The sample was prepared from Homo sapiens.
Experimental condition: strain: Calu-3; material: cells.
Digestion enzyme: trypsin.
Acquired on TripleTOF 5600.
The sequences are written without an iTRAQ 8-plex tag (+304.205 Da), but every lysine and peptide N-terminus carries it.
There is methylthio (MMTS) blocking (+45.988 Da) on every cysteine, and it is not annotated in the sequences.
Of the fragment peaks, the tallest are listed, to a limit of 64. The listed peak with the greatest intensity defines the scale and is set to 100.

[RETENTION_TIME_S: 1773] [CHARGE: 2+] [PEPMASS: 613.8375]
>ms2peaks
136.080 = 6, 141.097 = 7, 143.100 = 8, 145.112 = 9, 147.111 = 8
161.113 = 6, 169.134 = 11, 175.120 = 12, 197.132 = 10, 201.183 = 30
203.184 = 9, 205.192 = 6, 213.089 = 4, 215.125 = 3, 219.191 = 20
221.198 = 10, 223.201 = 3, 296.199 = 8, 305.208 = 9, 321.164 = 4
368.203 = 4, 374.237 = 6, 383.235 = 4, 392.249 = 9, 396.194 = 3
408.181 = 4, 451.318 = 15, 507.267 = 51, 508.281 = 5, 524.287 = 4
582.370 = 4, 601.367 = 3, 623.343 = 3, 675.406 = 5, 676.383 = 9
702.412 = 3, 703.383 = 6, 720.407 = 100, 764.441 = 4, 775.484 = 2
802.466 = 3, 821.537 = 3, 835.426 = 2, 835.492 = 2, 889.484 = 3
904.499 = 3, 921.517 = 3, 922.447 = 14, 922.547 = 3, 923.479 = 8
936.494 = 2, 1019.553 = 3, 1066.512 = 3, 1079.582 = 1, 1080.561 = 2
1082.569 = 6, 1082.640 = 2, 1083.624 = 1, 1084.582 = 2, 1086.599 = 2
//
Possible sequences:
  SDPVVSYR, probability 99%
Calculated mass: 1225.6610 Da
Explained intensity: 41%
Cleavages seen: 7 of 7
From protein: Elongation factor 2 (EEF2, P13639)
Residues: 573-580
Protein's organism: Homo sapiens
Order not fixed by the main ion series: none
What each peak is: y(1) (175.12) | y(4) (524.29) | y(5) (623.34) | y(6) (720.41) | y(7) (835.43) | b(1) (392.25) | b(2) (507.27) | b(4) (703.38) | b(5) (802.47) | b(6) (889.48) | y(3)-NH3 (408.18) | int PVV (296.20)